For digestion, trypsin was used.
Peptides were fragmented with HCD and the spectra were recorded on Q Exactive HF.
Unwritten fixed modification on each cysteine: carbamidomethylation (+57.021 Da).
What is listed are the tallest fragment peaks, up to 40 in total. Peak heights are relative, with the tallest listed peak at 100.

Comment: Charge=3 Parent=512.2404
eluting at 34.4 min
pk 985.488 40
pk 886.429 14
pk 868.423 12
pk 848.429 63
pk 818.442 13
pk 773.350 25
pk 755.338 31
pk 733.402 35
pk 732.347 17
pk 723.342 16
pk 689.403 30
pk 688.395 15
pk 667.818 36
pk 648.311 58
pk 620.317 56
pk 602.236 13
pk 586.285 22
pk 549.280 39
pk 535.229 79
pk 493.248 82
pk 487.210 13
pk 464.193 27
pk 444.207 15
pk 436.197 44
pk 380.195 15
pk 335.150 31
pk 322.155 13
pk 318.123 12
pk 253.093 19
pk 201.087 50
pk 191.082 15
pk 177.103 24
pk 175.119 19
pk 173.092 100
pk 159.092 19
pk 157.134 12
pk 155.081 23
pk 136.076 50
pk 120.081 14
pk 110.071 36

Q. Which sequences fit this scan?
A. AEYWHDIALTCR, 99%

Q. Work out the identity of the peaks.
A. 173.092 [a2+], 493.248 [y8++], 848.429 [y7+], 620.317 [y5+], 136.076 [imm(Y)], 201.087 [b2+], 436.197 [y3+], 985.488 [y8+], 549.280 [y4+], 110.071 [imm(H)], 667.818 [y10++], 733.402 [y6+], 335.150 [y2+], 586.285 [y9++], 159.092 [imm(W)], 175.119 [y1+], 253.093 [internal HD], 732.347 [y11++], 723.342 [y11-H2O++], 487.210 [internal YWH], 602.236 [internal YWHD], 318.123 [y2-NH3+]
Likely also present: EHLYETLLAECR (3+, m/z 511.92): 380.195 [b3+], 464.193 [y3+], 535.229 [y4+], 648.311 [y5+], 773.350 [b6+], 886.429 [b7+]